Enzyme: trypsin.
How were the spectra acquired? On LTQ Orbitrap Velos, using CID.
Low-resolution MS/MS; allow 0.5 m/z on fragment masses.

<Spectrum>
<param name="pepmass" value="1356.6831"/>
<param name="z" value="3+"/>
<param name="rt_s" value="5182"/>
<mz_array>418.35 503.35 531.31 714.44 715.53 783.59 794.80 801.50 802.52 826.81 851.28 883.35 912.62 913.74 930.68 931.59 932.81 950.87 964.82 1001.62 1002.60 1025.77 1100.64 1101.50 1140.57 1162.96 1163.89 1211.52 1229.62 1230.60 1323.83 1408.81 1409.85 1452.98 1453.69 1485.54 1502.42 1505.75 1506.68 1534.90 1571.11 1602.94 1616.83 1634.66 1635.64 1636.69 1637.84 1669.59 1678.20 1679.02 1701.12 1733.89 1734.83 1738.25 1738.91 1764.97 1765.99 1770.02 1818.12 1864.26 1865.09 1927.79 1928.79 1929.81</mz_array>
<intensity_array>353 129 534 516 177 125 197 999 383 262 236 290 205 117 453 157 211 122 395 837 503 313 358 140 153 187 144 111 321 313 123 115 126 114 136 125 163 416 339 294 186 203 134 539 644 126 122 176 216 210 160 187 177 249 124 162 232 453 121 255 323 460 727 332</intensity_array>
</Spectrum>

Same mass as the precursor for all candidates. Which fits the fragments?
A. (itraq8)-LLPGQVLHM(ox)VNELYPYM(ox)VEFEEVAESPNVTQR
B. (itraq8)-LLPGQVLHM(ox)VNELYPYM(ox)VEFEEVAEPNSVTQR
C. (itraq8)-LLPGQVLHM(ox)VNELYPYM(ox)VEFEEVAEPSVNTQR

Answer: A, (itraq8)-LLPGQVLHM(ox)VNELYPYM(ox)VEFEEVAESPNVTQR. In terms of matched b and y ions, the counts are 23 for A, 21 for B and 20 for C.

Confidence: 99%
Labelled peaks: 418.35 (b1), 503.35 (y4), 531.31 (b2), 714.44 (y6), 715.53 (y6 M+1), 801.50 (y7), 802.52 (y7 M+1), 826.81 (b12++), 883.35 (b13++), 912.62 (b6), 913.74 (b6 M+1), 930.68 (y8), 931.59 (y8 M+1), 964.82 (b14++), 1001.62 (y9), 1002.60 (y9 M+1), 1025.77 (b7), 1100.64 (y10), 1101.50 (y10 M+1), 1229.62 (y11), 1230.60 (y11 M+1), 1408.81 (b10), 1409.85 (b10 M+1), 1453.69 (y24++), 1505.75 (y13), 1506.68 (y13 M+1), 1616.83 (y14-H2O), 1634.66 (b25++), 1678.20 (b26++), 1733.89 (y15), 1734.83 (y15 M+1), 1764.97 (b13)